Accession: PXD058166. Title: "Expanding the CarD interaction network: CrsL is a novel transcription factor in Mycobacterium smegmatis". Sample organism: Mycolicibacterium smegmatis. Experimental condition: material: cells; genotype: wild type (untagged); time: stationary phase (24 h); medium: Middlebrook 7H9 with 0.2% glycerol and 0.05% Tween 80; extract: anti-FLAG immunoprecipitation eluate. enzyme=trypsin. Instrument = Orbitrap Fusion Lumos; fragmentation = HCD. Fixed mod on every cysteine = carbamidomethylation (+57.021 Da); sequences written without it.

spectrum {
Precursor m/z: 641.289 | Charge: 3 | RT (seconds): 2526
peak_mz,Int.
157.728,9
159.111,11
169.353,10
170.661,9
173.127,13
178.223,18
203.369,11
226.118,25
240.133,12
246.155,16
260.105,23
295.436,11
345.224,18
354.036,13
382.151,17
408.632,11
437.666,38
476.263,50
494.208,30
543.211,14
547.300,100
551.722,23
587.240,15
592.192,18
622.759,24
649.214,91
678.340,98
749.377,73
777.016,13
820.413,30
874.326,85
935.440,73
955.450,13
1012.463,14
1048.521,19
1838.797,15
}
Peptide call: RCDCGPQLDAAMAMVAR
Estimated probability: 99%
Mods: only the fixed ones; Formula: C75H128N26O25S4; Monoisotopic mass: 1920.8427 Da; Intensity explained: 79%; Bond coverage: 11 of 16; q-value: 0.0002; Protein match: Riboflavin biosynthesis protein RibBA (ribAB, I7GAE8); Protein's organism: Mycolicibacterium smegmatis; Observed mass: 1920.845 Da
Labelled peaks:
internal-PQ: 226.118
y2: 246.155
y3: 345.224
b7^2: 437.666
y4: 476.263
b8^2: 494.208
b9-17^2: 543.211
y5: 547.300
b9^2: 551.722
b10^2: 587.240
b4: 592.192
b11^2: 622.759
b5: 649.214
y6: 678.340
y7: 749.377
y8: 820.413
b7: 874.326
y9: 935.440
y10: 1048.521